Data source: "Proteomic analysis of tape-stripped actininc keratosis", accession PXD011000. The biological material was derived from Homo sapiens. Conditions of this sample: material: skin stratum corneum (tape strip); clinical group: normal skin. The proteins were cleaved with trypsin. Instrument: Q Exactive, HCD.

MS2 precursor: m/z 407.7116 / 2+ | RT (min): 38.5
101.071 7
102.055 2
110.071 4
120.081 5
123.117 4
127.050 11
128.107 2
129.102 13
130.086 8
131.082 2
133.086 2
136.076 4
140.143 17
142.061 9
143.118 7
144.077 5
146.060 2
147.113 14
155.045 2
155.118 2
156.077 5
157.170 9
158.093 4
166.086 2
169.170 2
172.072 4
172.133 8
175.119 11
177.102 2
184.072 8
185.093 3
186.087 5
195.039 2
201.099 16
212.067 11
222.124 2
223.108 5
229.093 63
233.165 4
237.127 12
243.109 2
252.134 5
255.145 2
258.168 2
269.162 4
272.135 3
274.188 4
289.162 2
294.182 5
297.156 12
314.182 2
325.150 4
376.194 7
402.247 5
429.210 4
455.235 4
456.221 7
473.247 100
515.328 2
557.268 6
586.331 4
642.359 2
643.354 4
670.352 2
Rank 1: [+57.0215]-NGIPSNR
Estimated confidence: 0.80
Neutral mass: 813.409 Da
Peaks accounted for:
144.08  a1
158.09  y1-NH3
172.07  b1
175.12  y1
185.09  int PS
201.10  a2
212.07  b2-NH3
229.09  b2
237.13  y4^2
272.14  y2-NH3
289.16  y2
314.18  a3
325.15  b3-NH3
376.19  y3
455.24  y4-H2O
456.22  y4-NH3
473.25  y4
586.33  y5
643.35  y6